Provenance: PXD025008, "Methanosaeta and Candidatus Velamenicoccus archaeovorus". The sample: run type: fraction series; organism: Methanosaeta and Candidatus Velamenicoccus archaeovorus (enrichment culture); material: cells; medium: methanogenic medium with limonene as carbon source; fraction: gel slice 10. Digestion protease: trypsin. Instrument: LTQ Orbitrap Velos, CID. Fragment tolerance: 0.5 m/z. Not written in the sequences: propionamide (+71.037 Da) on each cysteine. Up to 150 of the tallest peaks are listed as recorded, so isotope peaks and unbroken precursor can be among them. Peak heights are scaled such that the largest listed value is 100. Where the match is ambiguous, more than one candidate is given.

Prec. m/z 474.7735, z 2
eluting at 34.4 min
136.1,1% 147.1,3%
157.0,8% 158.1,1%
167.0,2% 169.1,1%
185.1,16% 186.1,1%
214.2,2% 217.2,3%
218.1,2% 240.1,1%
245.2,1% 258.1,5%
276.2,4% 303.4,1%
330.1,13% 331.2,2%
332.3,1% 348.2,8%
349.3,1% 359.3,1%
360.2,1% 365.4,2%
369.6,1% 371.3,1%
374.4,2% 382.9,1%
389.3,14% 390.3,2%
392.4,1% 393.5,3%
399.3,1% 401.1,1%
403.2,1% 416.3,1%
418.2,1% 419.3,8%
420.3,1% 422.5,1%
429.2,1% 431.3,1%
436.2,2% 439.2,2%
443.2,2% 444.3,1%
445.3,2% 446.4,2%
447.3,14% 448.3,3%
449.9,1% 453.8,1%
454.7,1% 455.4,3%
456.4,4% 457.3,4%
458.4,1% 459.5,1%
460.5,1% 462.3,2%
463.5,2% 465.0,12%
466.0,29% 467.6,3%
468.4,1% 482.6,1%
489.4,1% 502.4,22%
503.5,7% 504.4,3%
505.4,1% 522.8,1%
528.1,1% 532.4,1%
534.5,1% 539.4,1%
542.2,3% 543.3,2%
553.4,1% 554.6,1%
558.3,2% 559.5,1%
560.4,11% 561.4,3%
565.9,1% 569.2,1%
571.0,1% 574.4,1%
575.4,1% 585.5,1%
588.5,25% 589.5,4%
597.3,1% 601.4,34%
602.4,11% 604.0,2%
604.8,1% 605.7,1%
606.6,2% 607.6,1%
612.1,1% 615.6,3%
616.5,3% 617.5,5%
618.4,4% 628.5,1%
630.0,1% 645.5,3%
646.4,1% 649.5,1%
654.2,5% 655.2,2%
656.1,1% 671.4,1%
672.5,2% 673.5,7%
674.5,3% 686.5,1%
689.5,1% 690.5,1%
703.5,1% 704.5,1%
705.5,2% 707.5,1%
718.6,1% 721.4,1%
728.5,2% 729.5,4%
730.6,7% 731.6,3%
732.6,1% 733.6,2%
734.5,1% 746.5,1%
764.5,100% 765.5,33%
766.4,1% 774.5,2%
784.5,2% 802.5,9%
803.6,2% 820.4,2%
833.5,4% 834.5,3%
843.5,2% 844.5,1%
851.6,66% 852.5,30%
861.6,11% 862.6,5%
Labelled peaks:
147.1  y1+ +K
276.2  y2+ +E
389.3  y3+ +L
502.4  y4+ +I
601.4  y5+ +V
764.5  y6+ +Y
851.6  y7+ +S
185.1  b2+ +PS
348.2  b3+ +Y
447.3  b4+ +V
560.4  b5+ +I
673.5  b6+ +L
802.5  b7+ +E
258.1  y2-H2O+
833.5  y7-H2O+
330.1  b3-H2O+
157.0  a2+
419.3  a4+
466.0  prec-H2O++
390.3  y3+ M+1
448.3  b4+ M+1
503.5  y4+ M+1
561.4  b5+ M+1
602.4  y5+ M+1
674.5  b6+ M+1
765.5  y6+ M+1
803.6  b7+ M+1
852.5  y7+ M+1
Peptide: PSYVILEK
Probability correct: 99%
Mods: none
Chemical formula: C45H73N9O13
Calculated mass: 947.5328 Da
Backbone bonds with an ion: 7 of 7
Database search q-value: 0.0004